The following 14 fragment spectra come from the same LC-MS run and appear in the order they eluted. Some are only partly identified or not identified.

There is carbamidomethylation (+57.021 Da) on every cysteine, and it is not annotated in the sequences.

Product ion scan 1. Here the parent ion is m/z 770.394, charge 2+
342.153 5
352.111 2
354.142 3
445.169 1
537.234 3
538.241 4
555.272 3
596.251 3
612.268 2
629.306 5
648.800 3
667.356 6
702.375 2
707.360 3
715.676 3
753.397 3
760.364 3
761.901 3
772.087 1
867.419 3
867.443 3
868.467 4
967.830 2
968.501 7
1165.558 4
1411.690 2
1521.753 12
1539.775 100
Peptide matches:
  GGGSANKTSLYQQTK - low, 60%
Marked peaks: 760.36: b9+, 867.44: y7+, 968.50: y8+, 1539.78: prec+

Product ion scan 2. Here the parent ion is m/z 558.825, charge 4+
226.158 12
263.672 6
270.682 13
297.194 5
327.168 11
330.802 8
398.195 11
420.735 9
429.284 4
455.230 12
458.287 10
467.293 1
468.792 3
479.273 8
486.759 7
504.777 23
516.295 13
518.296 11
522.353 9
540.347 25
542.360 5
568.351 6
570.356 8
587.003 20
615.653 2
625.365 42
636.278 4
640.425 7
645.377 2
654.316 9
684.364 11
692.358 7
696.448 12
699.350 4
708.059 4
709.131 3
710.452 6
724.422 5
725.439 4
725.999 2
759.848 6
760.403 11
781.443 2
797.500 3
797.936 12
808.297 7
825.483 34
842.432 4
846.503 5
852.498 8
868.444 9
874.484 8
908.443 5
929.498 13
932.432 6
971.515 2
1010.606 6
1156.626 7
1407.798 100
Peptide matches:
  SVAKAPAVTPSAAAGKDAVPAKPK - fairly high, 90%
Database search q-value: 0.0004
Source protein: Ribosomal protein L27 (CHLRE_01g053600v5, A0A2K3E880)
Location: 137-160
Marked peaks: 270.68: y5++, 297.19: internal-KAP, 327.17: internal-PSAA, 540.35: y5+, 625.37: b7+, 710.45: y7+, 724.42: b8+, 825.48: b9+, 1010.61: y10+, 1407.80: b16+

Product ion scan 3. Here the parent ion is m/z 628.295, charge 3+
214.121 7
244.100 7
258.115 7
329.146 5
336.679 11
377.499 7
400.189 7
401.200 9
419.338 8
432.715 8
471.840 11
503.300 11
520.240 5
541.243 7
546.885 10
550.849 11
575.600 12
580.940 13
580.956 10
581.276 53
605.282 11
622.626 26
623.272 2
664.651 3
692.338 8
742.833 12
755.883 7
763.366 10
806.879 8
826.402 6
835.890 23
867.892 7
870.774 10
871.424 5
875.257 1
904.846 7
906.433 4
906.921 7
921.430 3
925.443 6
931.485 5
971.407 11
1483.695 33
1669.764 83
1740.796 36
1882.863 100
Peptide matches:
  AAAGETCGPHELGEVQTR - fairly high, 90%
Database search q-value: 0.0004
Source protein: AMP-dependent synthetase/ligase domain-containing protein (CHLRE_01g030900v5, A0A2K3E6U7)
Location: 519-536
Marked peaks: 214.12: b3+, 329.15: internal-AAGE, 400.19: b5+, 503.30: y4+, 580.94: y16+++, 622.63: prec-NH3+++, 806.88: y14++, 906.43: y17++, 931.49: y8+, 1483.70: y13+, 1669.76: y15+, 1740.80: y16+

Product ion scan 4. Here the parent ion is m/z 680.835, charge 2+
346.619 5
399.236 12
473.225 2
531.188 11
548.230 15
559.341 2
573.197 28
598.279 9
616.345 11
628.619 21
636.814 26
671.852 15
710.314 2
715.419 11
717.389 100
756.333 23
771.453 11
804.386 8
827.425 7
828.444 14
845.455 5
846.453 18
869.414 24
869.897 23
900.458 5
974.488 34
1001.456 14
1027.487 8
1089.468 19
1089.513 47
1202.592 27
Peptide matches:
  ASLDEQTAEVAAR - high, 99%
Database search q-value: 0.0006
Source protein: Uncharacterized protein (CHLRE_06g259100v5, A0A2K3DMK6)
Location: 506-518
Marked peaks: 399.24: y4-NH3+, 616.35: y6+, 636.81: y12-NH3++, 717.39: y7+, 827.43: y8-H2O+, 845.46: y8+, 974.49: y9+, 1089.51: y10+, 1202.59: y11+

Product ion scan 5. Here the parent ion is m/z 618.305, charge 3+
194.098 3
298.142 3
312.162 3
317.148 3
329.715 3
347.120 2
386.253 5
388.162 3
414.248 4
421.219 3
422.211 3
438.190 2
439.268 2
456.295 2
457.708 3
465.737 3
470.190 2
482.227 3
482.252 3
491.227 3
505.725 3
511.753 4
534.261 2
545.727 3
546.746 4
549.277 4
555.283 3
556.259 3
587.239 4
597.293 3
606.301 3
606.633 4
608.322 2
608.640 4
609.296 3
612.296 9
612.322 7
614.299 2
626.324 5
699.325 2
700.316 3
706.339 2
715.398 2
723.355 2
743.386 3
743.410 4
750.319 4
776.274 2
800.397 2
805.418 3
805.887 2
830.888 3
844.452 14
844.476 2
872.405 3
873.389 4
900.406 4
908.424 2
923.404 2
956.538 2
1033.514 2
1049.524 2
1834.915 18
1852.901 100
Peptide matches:
  RSAVPDMDHTTGEPALR - fairly high, 90%
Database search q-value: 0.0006
Source protein: Uncharacterized protein (CHLRE_07g345850v5, A0A2K3DKX8)
Location: 123-139
Marked peaks: 386.25: a4+, 414.25: b4+, 439.27: y4-NH3+, 456.30: y4+, 482.25: y9-H2O++, 546.75: b10-H2O++, 608.32: b6-H2O+, 609.30: b6-NH3+, 612.30: prec-H2O+++, 614.30: y11++, 626.32: b6+, 743.41: y7+, 830.89: b16-H2O++, 844.45: y8+, 872.41: b8+, 1852.90: prec+

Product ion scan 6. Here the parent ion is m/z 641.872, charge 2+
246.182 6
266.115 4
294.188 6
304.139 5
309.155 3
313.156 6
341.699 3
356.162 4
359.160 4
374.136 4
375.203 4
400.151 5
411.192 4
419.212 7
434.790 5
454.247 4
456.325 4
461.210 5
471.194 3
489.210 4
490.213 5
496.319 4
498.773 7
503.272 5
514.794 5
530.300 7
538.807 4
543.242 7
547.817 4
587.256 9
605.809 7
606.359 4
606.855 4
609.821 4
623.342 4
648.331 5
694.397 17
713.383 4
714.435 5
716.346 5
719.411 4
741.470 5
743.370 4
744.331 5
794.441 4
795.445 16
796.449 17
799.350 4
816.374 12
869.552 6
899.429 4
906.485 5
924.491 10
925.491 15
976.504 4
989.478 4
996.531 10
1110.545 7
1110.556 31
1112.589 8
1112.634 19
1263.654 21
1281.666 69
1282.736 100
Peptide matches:
  AVEDKNLGPLVK - fairly high, 90%
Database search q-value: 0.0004
Marked peaks: 246.18: y2+, 434.79: y8++, 456.33: y4+, 496.32: y5-NH3+, 547.82: y10-H2O++, 606.36: y11++, 606.86: y11++ isotope, 906.49: b9-H2O+, 924.49: b9+, 1112.63: y10+

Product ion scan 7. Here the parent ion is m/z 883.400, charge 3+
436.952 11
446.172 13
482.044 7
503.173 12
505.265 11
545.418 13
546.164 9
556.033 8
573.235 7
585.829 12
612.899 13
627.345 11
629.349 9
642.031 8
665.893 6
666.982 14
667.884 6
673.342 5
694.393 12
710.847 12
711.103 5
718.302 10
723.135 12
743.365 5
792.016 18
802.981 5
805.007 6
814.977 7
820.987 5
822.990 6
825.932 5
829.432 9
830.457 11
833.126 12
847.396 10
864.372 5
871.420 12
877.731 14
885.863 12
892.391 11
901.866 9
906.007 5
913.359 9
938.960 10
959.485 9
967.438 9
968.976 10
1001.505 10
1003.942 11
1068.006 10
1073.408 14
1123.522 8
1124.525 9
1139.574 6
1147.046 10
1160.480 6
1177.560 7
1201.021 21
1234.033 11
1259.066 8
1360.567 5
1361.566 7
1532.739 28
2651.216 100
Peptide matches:
  MAEANKALESDKMLCYQCEQTK - fairly high, 90%
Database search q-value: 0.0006
Source protein: Uncharacterized protein (CHLRE_09g393543v5, A8J091)
Location: 66-87
Marked peaks: 505.27: y4+, 829.43: b8+, 877.73: prec-NH3+++, 901.87: y14-NH3++, 1123.52: y18++, 1201.02: b20++, 1259.07: y21++, 1360.57: y10+, 1361.57: y10+ isotope, 1532.74: b14+

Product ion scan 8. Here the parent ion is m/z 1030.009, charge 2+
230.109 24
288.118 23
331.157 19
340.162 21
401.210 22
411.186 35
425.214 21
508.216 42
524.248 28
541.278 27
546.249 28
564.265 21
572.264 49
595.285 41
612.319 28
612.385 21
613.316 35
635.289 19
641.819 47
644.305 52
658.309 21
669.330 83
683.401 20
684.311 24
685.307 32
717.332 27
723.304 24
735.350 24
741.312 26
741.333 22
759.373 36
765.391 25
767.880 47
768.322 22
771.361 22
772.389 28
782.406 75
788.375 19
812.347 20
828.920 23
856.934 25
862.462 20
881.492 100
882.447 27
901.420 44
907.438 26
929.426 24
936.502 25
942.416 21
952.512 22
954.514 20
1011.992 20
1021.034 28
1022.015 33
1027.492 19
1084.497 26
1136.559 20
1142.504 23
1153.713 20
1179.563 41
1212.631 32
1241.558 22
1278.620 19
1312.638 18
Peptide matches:
  QAAAQAAGLVAGGSEAAAGTGAAST - fairly high, 90%
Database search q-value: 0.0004
Source protein: Uncharacterized protein (CHLRE_06g283350v5, A0A2K3DPT3)
Location: 108-132
Marked peaks: 288.12: internal-SEA, 331.16: y4-H2O+, 524.25: b6-NH3+, 541.28: b6+, 546.25: y7-H2O+, 564.27: y7+, 595.29: b7-NH3+, 612.32: b7+, 635.29: y8+, 669.33: b8+, 759.37: y10-H2O+, 765.39: b9-NH3+, 782.41: b9+, 881.49: b10+, 952.51: b11+, 1136.56: b14-NH3+

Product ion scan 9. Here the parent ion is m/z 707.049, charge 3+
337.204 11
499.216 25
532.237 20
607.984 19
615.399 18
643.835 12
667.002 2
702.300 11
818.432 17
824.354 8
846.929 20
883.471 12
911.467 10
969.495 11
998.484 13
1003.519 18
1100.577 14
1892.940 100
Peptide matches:
  LIAEGTFTKEEVQQVRDR - fairly high, 90%
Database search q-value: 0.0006
Source protein: 2-oxoglutarate dehydrogenase, mitochondrial (CHLRE_12g537200v5, A0A2K3D581)
Location: 541-558
Marked peaks: 643.84: y10++, 818.43: y13++, 846.93: y14++, 883.47: y7-NH3+, 911.47: y15++, 1003.52: y17++, 1892.94: y16+

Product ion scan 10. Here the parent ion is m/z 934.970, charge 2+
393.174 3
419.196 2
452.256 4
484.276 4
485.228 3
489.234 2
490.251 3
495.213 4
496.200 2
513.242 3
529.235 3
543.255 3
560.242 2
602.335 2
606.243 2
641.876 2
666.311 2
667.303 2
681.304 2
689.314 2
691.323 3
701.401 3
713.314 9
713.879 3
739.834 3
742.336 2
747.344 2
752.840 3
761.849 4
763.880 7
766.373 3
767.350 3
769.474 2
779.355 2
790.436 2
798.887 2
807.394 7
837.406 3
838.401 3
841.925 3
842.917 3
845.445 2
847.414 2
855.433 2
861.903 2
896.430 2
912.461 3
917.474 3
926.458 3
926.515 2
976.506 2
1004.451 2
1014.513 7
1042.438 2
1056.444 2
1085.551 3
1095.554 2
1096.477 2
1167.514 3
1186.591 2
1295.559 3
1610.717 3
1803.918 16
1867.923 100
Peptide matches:
  ALASPENTAPESVVGEAAR - high, 99%
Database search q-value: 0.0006
Source protein: Uncharacterized protein (CHLRE_06g283850v5, A0A2K3DPZ5)
Location: 126-144
Marked peaks: 602.34: y6+, 666.31: b7-NH3+, 701.40: y7+, 763.88: y15++, 766.37: b8-H2O+, 767.35: b8-NH3+, 798.89: y16-NH3++, 807.39: y16++, 837.41: b9-H2O+, 838.40: b9-NH3+, 842.92: y17++, 855.43: b9+, 917.47: y9+, 926.46: prec-NH3++, 1014.51: y10+, 1085.55: y11+, 1186.59: y12+

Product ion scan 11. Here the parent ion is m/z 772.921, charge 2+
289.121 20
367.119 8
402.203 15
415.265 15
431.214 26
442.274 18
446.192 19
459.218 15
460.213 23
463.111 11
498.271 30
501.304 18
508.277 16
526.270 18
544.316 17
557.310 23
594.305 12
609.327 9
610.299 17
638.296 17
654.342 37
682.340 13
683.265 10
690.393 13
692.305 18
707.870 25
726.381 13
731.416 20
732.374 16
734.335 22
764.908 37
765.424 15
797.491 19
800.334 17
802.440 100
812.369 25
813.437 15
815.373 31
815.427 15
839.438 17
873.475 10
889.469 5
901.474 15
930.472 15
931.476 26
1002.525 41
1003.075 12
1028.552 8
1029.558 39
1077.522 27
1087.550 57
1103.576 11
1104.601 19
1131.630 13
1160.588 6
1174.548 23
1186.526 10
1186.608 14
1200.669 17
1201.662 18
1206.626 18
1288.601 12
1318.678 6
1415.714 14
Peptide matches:
  LLNTTEAATEAALAR - high, 99%
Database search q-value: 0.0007
Marked peaks: 442.27: b4+, 446.19: internal-NTTE, 594.31: y12-NH3++, 654.34: b6-H2O+, 707.87: y14-NH3++, 726.38: b7-NH3+, 731.42: y7+, 802.44: y8+, 873.48: y9+, 1002.53: y10+, 1103.58: y11+, 1186.61: b12+, 1318.68: y13+

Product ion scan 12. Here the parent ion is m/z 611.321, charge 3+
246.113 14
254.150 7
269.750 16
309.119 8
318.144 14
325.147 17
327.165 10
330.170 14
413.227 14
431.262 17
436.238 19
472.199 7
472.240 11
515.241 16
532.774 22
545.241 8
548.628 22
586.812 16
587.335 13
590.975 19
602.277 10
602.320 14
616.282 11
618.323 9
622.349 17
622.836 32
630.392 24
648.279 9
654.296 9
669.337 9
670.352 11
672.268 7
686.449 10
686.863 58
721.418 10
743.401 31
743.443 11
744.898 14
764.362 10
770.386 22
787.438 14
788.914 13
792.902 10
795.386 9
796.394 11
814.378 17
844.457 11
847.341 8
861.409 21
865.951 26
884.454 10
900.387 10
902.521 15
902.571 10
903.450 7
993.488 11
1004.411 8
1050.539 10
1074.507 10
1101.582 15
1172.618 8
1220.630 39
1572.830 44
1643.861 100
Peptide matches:
  TSASLEAAAEAEAAKAAAAK - fairly high, 90%
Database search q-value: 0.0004
Source protein: Uncharacterized protein (CHLRE_06g278098v5, A0A2K3DNT9)
Location: 561-580
Marked peaks: 431.26: y5+, 548.63: y18+++, 586.81: y13++, 630.39: y7+, 686.86: y15++, 743.40: y16++, 865.95: y19++, 1101.58: y12+, 1172.62: y13+, 1572.83: y17+, 1643.86: y18+

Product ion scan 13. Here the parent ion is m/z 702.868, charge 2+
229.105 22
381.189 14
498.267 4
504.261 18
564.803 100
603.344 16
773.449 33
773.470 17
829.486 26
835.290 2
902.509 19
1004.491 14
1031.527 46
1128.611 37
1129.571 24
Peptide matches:
  YLPEEGLVETVR - fairly high, 90%
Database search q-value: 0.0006
Source protein: DNA primase (CHLRE_07g312350v5, A0A2K3DIG3)
Location: 265-276
Marked peaks: 564.80: y10++, 603.34: y5+, 773.45: y7+, 902.51: y8+, 1031.53: y9+, 1128.61: y10+

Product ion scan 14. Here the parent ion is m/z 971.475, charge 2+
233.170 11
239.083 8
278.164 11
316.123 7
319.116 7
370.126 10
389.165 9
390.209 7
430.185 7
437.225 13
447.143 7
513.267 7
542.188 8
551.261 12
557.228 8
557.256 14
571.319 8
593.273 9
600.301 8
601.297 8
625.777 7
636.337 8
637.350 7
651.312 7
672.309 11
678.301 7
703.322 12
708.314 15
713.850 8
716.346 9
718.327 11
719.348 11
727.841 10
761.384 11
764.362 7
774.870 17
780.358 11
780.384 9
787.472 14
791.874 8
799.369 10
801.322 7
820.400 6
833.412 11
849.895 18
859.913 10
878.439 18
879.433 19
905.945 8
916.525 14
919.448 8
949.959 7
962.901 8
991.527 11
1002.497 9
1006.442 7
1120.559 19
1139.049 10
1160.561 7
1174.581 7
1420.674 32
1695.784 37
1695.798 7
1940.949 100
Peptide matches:
  TSAEPANPEEEAVSLIER - fairly high, 90%
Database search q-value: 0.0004
Source protein: Cilia- and flagella-associated protein 46 (CFAP46, A8ICS9)
Location: 542-559
Marked peaks: 389.17: b4+, 557.26: b6+, 636.34: y11++, 787.47: y7+, 833.41: y15-NH3++, 916.53: y8+, 1174.58: y10+

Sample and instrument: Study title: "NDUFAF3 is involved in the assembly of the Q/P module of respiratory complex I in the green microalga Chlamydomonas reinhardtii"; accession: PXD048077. The sample was obtained from Chlamydomonas reinhardtii. Sample details: material: purified mitochondria; extract: immunoprecipitation eluate. Protease: trypsin. Run on Q Exactive.